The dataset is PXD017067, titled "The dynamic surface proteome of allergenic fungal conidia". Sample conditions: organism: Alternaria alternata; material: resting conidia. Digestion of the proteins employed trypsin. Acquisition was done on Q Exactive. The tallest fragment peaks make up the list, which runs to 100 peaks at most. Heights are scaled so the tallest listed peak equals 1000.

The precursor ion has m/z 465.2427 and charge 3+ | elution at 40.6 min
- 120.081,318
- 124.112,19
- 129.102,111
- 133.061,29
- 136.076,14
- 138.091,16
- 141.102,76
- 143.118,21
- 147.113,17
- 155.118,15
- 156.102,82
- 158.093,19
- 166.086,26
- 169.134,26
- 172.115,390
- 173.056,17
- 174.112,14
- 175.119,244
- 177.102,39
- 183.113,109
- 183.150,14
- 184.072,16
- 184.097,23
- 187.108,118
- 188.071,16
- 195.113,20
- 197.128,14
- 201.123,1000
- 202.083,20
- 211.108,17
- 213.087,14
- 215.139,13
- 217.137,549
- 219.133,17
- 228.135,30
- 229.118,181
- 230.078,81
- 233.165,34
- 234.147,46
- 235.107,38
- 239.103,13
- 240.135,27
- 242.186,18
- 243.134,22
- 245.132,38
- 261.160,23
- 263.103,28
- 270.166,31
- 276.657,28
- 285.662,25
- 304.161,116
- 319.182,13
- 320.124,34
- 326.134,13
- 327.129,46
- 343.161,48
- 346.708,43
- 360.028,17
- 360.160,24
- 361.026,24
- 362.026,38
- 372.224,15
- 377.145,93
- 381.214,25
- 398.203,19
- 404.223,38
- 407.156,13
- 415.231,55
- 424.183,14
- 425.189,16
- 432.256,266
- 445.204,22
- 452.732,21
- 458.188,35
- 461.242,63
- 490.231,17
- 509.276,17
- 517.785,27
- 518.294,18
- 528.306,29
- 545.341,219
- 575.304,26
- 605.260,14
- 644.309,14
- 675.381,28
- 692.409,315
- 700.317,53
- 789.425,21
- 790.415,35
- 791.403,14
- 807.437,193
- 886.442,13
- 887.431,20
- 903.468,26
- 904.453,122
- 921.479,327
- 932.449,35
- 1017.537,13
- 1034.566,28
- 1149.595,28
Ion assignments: 120.081 = imm. F | 158.093 = y1-NH3 | 175.119 = y1 | 201.123 = int LD-CO | 202.083 = int ND-CO | 217.137 = a2 | 228.135 = int IN | 229.118 = int LD | 230.078 = int ND | 233.165 = int FI-CO | 235.107 = int DF-CO | 242.186 = int IK | 245.132 = b2 | 261.160 = int FI | 263.103 = int DF | 304.161 = y2 | 343.161 = int DIN | 346.708 = y5^2 | 360.160 = b3 | 377.145 = int NDF | 404.223 = y6^2 | 415.231 = y3-NH3 | 432.256 = y3 | 452.732 = y7-NH3^2 | 458.188 = int DIND | 461.242 = y7^2 | 490.231 = int INDF | 509.276 = y8-NH3^2 | 517.785 = y8^2 | 518.294 = int FIKE | 545.341 = y4 | 575.304 = y9^2 | 675.381 = y5-NH3 | 692.409 = y5 | 789.425 = y6-H2O | 790.415 = y6-NH3 | 807.437 = y6 | 903.468 = y7-H2O | 904.453 = y7-NH3 | 921.479 = y7 | 1017.537 = y8-NH3 | 1034.566 = y8 | 1149.595 = y9
Proposed peptides:
1. MLDINDFIKER (0.99)
Chemical formula: C61H100N16O19S
Precursor mass error: -0.6 ppm
Intensity explained: 71%
Stretches of unproven order: M1-L2